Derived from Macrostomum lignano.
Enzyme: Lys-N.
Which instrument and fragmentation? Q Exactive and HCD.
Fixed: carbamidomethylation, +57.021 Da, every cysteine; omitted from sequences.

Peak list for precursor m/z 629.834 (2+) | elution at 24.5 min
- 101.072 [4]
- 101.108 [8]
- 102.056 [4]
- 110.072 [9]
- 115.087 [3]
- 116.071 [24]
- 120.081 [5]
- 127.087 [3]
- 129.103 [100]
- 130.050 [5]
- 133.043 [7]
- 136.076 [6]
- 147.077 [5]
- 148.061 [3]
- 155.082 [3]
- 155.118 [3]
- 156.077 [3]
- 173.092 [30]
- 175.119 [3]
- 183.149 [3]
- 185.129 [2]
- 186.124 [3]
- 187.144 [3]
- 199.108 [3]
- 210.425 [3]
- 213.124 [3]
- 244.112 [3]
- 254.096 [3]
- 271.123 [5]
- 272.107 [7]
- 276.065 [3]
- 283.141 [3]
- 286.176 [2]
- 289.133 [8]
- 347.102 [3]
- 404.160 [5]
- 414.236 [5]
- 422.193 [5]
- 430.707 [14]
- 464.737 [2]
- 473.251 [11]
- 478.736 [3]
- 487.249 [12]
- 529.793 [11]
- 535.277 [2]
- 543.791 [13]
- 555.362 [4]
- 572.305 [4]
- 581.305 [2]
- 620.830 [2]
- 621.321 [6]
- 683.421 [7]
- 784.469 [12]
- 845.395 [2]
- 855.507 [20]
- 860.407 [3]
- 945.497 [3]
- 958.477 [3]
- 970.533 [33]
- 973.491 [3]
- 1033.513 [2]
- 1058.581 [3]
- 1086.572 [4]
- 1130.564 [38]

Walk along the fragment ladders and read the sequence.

The precursor at m/z 629.834, charge 2+, has a neutral mass of 1257.653 Da.

The y ladder begins at 19.018 (water plus a proton) and is read from the C-terminus:
y1 116.071: +97.053 = P
y2 173.092: +57.021 = G
y3 286.176: +113.084 = L/I
y5 555.362: +269.186 = tentatively L/I + R, order unknown
y6 683.421: +128.059 = Q
y7 784.469: +101.048 = T
y8 855.507: +71.038 = A
y9 970.533: +115.026 = D
y10 1130.564: +160.031 = C(+57.02)
Delta (MH+ - last y): 128.10 = K

b series, N-terminal end first, starting from the mass of a proton (1.007):
b2 289.133: +288.126 = tentatively C(+57.02) + K, order unknown
b3 404.160: +115.027 = D
b ion 860.407: +456.247 = an unread stretch
b ion 973.491: +113.084 = L/I
b ion 1086.572: +113.081 = L/I
Delta (MH+ - H2O - last b): 154.08 = tentatively G + P, order unknown

b 860.407 plus y 555.362 differs from the neutral mass plus two protons by 156.10 = R

Match: KCDATQRIIGP, calculated mass 1257.650 Da. The steps do not tell L from I, so the letters chosen there are not shown by the ladders.

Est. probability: 0.99
Matched peaks:
101.072  Imm-Q
101.108  a1
116.071  y1
133.043  Imm-C(cam)
155.082  y2-H2O
173.092  y2
271.123  b2-H2O
272.107  b2-NH3
276.065  internal-CD
286.176  y3
289.133  b2
347.102  internal-CDA
404.160  b3
422.193  b7-NH3++
430.707  b7++
478.736  b8-NH3++
487.249  b8++
535.277  b9-NH3++
543.791  b9++
555.362  y5
572.305  b10++
620.830  precursor-H2O++
621.321  precursor-NH3++
683.421  y6
784.469  y7
855.507  y8
860.407  b7
945.497  a8
970.533  y9
973.491  b8
1058.581  a9
1086.572  b9
1130.564  y10